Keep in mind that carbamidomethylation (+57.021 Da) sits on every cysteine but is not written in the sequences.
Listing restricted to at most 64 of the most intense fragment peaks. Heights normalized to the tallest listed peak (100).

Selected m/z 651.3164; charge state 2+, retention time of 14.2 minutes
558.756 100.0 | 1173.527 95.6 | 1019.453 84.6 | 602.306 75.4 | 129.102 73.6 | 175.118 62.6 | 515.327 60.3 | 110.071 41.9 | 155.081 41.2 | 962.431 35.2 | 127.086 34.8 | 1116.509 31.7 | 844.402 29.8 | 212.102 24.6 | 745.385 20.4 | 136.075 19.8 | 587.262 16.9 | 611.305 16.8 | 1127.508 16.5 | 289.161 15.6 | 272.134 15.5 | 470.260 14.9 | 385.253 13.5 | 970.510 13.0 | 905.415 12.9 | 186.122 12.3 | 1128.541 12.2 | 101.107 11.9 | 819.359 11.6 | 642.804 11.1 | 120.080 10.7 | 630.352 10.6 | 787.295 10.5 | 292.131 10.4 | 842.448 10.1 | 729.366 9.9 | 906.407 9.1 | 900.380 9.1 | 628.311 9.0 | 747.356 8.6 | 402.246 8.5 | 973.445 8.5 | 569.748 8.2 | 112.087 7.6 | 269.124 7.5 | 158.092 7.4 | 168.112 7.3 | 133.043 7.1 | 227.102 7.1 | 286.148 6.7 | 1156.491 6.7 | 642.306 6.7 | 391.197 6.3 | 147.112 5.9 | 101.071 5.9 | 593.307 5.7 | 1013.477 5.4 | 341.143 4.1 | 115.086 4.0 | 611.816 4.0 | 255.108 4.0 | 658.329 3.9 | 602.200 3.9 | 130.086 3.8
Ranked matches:
1. KGPGGCS[Formyl]DLLNR (90%)
Mass error: -0.9 ppm; Explained intensity: 63%; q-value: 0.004; Source protein: NACHT, LRR and PYD domains-containing protein 3 (Nlrp3, Q8R4B8); Residues: 543-554; Organism: Mus musculus; Residues the ladder does not order: none
What each peak is:
- 175.118: y1
- 289.161: y2
- 402.246: y3
- 515.327: y4
- 630.352: y5
- 745.385: y6
- 905.415: y7
- 962.431: y8
- 1019.453: y9
- 1116.509: y10
- 558.756: y10++
- 1173.527: y11
- 587.262: y11++
- 186.122: b2
- 787.295: b8
- 900.380: b9
- 1013.477: b10
- 1127.508: b11
- 158.092: y1-NH3
- 272.134: y2-NH3
- 1156.491: y11-NH3
- 168.112: b2-H2O
- 101.107: a1
- 642.306: precursor-H2O++
- 642.804: precursor-NH3++
- 127.086: internal GP-CO
- 155.081: internal GP
- 212.102: internal GPG
- 269.124: internal GPGG
- 112.087: R-NH3 immonium
- 133.043: C(cam) immonium

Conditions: Sampled organism(s): Mus musculus. The proteins had been digested by trypsin. Instrument = Q Exactive HF; fragmentation = HCD.